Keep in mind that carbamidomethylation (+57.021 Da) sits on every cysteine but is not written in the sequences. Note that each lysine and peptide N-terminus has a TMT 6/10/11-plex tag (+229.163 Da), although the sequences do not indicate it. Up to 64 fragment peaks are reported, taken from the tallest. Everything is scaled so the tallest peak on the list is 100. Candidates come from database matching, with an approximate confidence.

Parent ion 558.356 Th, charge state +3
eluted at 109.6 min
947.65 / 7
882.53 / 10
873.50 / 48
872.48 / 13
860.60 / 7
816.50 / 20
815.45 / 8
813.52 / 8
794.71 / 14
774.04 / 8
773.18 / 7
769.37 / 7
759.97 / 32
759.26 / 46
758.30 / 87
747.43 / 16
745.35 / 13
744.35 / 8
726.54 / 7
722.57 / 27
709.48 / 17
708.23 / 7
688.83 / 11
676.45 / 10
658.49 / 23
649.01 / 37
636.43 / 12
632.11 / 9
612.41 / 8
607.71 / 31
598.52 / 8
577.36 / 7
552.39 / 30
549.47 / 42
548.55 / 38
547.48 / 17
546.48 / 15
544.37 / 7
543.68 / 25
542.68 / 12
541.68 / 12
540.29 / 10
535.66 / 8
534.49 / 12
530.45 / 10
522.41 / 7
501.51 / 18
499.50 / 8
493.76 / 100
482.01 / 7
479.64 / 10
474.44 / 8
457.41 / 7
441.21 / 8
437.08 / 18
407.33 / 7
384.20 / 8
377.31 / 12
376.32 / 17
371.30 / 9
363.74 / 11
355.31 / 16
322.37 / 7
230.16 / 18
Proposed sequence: FTVVAISPPRK - confident, 99%
Modifications: only the fixed ones
Chemical formula: C73[13C]8H135N17[15N]2O18
Theoretical neutral mass: 1672.0442 Da
Share of listed intensity explained: 25%
Protein: Alpha-1,6-mannosyl-glycoprotein 2-beta-N-acetylglucosaminyltransferase (MGAT2, Q10469)
Taxon: Homo sapiens
Assignments:
947.65 / 7 b7
882.53 / 10 n/a
873.50 / 48 n/a
872.48 / 13 n/a
860.60 / 7 b6
816.50 / 20 n/a
815.45 / 8 n/a
813.52 / 8 y5
794.71 / 14 n/a
774.04 / 8 n/a
773.18 / 7 n/a
769.37 / 7 n/a
759.97 / 32 n/a
759.26 / 46 n/a
758.30 / 87 n/a
747.43 / 16 b5
745.35 / 13 n/a
744.35 / 8 n/a
726.54 / 7 y4
722.57 / 27 n/a
709.48 / 17 y4-NH3
708.23 / 7 n/a
688.83 / 11 n/a
676.45 / 10 b4
658.49 / 23 b4-H2O
649.01 / 37 y10(2+)
636.43 / 12 n/a
632.11 / 9 n/a
612.41 / 8 y3-NH3
607.71 / 31 n/a
598.52 / 8 y9(2+)
577.36 / 7 b3
552.39 / 30 prec-H2O(3+)
549.47 / 42 n/a
548.55 / 38 y8(2+)
547.48 / 17 n/a
546.48 / 15 n/a
544.37 / 7 n/a
543.68 / 25 n/a
542.68 / 12 n/a
541.68 / 12 n/a
540.29 / 10 n/a
535.66 / 8 n/a
534.49 / 12 n/a
530.45 / 10 n/a
522.41 / 7 n/a
501.51 / 18 n/a
499.50 / 8 y7(2+)
493.76 / 100 n/a
482.01 / 7 n/a
479.64 / 10 n/a
474.44 / 8 b7(2+)
457.41 / 7 n/a
441.21 / 8 n/a
437.08 / 18 n/a
407.33 / 7 y5(2+)
384.20 / 8 n/a
377.31 / 12 n/a
376.32 / 17 y1
371.30 / 9 n/a
363.74 / 11 y4(2+)
355.31 / 16 n/a
322.37 / 7 n/a
230.16 / 18 n/a

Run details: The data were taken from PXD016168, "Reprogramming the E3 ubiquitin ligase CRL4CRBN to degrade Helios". Sample: Homo sapiens. Conditions of this sample: run type: fraction series; strain: Jurkat; material: cells; health: T-cell acute lymphoblastic leukemia cell line; time: 4 hours; tmt channels: vehicle (DMSO) x3, ALV1 1 µM, ALV2 1 µM; fraction: 10. The digestion used trypsin. The spectra come from Orbitrap Fusion Lumos, and fragmentation was by CID. The fragment scans are low resolution (about ±0.5 m/z).